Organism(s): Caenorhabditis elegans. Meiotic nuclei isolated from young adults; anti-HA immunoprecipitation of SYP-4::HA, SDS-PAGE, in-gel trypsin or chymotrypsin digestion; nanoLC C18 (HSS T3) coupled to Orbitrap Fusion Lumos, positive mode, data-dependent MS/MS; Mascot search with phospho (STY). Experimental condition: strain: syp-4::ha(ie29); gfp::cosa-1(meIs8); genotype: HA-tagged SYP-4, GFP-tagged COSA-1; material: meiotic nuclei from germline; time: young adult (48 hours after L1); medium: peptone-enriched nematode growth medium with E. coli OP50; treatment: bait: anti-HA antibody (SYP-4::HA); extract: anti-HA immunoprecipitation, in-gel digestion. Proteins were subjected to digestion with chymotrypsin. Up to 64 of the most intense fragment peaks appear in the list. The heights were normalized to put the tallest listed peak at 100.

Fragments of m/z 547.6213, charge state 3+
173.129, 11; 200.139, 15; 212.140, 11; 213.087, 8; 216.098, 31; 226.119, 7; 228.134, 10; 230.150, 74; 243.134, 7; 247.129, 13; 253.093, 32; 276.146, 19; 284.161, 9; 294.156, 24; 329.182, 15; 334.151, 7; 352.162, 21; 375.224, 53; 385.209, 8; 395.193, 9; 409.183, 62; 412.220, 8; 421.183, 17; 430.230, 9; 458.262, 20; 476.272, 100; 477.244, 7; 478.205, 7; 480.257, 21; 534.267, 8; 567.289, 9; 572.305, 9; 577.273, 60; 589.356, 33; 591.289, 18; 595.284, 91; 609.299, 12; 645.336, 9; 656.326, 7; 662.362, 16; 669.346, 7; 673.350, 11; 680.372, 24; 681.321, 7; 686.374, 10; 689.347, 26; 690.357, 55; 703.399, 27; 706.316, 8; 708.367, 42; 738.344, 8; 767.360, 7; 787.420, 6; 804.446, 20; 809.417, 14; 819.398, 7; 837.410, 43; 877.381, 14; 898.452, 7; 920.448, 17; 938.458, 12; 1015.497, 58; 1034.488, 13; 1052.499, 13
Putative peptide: GVHDVSLETNITKDL, probability 99%
Monoisotopic mass: 1639.8417 Da | Precursor mass error: +0.2 ppm | Backbone bonds with an ion: 10 of 14 | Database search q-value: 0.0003 | Precursor neutral mass: 1639.842 Da
Peak labels: 247.129 y2, 375.224 y3, 476.272 y4, 589.356 y5, 703.399 y6, 804.446 y7, 294.156 b3, 409.183 b4, 595.284 b6, 708.367 b7, 837.410 b8, 938.458 b9, 1052.499 b10, 458.262 y4-H2O, 686.374 y6-NH3, 787.420 y7-NH3, 276.146 b3-H2O, 577.273 b6-H2O, 690.357 b7-H2O, 819.398 b8-H2O, 920.448 b9-H2O, 1034.488 b10-H2O, 567.289 a6, 680.372 a7, 809.417 a8, 200.139 internal-NI-CO, 212.140 internal-TK-H2O, 216.098 internal-TN, 228.134 internal-NI, 230.150 internal-TK, 243.134 internal-LE, 253.093 internal-HD, 329.182 internal-TNI, 352.162 internal-VHD, 430.230 internal-TNIT